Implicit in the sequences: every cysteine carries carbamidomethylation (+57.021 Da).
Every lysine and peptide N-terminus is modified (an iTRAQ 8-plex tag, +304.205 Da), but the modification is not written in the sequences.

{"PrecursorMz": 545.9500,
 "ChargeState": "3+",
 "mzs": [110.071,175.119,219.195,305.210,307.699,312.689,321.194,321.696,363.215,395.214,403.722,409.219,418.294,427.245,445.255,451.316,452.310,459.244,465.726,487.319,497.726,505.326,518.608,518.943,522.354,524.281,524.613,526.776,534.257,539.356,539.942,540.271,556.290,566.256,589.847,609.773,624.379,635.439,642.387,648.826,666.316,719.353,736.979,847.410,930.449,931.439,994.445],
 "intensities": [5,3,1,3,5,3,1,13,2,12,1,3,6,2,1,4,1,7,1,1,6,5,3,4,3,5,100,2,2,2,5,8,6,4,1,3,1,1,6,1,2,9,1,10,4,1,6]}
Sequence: ISHM(+15.99)QYFSFR - near certain
Modifications: oxidation on M4
Elemental formula: C68[13C]7H110N19[15N]O19S
Backbone bonds with an ion: 8 of 9
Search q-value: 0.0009
Source protein: Peptidase M14 domain-containing protein (PHATRDRAFT_49091, B7G9G6)
Residues: 51-60
Organism: Phaeodactylum tricornutum
Residues whose order the peaks leave open: S8-F9
Assigned peaks: imm(H) 110.071; y1 175.119; cleaved tag 305.210; b3-H2O(2+) 312.689; b3(2+) 321.696; b4(2+) 395.214; y3 409.219; b1 418.294; b5(2+) 459.244; y7-CH4SO(2+) 465.726; b2-H2O 487.319; y7(2+) 497.726; b2 505.326; precursor-CH4SO(3+) 524.613; y8-CH4SO(2+) 534.257; precursor-H2O(3+) 539.942; precursor-NH3(3+) 540.271; y4 556.290; y8(2+) 566.256; y9(2+) 609.773; b3-H2O 624.379; b3 642.387; b8-H2O(2+) 648.826; y5 719.353; y6 847.410; y7-CH4SO 930.449; y7 994.445

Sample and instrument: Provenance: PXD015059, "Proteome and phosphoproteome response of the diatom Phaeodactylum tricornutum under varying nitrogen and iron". Sample from Phaeodactylum tricornutum. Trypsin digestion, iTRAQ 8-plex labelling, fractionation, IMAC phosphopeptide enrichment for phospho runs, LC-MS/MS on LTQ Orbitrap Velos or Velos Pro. The sample: material: cells. Proteins were subjected to digestion with trypsin. Mass spectrometer: LTQ Orbitrap Velos.